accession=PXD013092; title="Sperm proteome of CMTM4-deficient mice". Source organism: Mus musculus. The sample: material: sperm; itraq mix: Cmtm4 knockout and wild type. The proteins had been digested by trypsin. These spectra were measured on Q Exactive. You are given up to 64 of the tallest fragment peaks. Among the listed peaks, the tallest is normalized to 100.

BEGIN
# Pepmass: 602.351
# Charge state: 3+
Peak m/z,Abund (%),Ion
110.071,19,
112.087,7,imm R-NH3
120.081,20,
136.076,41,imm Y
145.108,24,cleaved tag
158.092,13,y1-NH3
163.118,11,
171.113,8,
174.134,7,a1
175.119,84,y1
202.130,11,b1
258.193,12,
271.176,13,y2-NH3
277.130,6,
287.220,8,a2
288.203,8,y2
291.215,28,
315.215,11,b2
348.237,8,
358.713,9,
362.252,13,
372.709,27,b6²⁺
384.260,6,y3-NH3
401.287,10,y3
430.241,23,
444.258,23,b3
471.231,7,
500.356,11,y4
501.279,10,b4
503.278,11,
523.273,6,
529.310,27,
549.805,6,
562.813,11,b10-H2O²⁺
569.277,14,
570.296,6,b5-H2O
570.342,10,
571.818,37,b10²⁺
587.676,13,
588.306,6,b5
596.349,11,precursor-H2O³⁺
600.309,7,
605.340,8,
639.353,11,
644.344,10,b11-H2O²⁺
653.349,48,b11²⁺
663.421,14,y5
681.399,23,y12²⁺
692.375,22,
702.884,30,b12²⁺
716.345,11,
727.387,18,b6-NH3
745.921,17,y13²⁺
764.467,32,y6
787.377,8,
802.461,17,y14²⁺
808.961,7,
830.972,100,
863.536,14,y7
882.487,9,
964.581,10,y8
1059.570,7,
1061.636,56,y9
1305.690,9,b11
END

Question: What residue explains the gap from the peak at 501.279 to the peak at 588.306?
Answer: Delta = 87.027; match: serine (S) (residue mass 87.032).

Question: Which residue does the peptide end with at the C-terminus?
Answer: Arginine, symbol R.

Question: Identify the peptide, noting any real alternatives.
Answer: (+144.10)-GLEGSRPTVTYVLLR
Posterior probability: 99%

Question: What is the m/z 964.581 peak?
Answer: Ion y8 is the peak at m/z 964.581: the last 8 residues (TVTYVLLR), charge 1+.

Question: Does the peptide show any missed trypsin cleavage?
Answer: It has none.

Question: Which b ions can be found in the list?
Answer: b1, b2, b3, b4, b5, b6, b10, b11 and b12.